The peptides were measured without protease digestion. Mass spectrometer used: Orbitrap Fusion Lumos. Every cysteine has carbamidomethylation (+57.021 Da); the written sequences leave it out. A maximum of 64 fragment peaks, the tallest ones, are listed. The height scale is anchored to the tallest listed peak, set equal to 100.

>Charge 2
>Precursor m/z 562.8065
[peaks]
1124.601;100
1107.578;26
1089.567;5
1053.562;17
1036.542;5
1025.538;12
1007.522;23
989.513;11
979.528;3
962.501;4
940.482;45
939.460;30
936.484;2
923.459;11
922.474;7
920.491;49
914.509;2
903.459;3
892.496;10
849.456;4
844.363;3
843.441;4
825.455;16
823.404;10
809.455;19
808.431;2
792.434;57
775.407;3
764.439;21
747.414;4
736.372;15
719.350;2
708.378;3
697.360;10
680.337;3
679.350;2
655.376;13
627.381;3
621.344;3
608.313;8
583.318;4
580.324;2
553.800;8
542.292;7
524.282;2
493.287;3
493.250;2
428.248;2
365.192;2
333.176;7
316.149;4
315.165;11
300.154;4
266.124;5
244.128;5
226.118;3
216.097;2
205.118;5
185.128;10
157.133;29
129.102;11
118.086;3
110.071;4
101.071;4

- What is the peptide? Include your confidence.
  ALDKNIHQSV (prob. 99%)

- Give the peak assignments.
  118.09 [y1], 205.12 [y2], 333.18 [y3], 583.32 [y5], 697.36 [y6], 825.46 [y7], 940.48 [y8], 1053.56 [y9], 185.13 [b2], 300.15 [b3], 428.25 [b4], 542.29 [b5], 655.38 [b6], 792.43 [b7], 920.49 [b8], 1007.52 [b9], 315.17 [y3-18], 316.15 [y3-17], 679.35 [y6-18], 680.34 [y6-17], 808.43 [y7-17], 922.47 [y8-18], 923.46 [y8-17], 1036.54 [y9-17], 524.28 [b5-18], 775.41 [b7-17], 903.46 [b8-17], 989.51 [b9-18], 157.13 [a2], 627.38 [a6], 764.44 [a7], 892.50 [a8], 979.53 [a9], 553.80 [prec-18(2+)], 1124.60 [prec], 216.10 [QS internal], 244.13 [DK internal], 266.12 [HQ internal], 365.19 [NIH internal], 493.25 [NIHQ internal], 493.29 [KNIH internal], 101.07 [imm. Q], 110.07 [imm. H]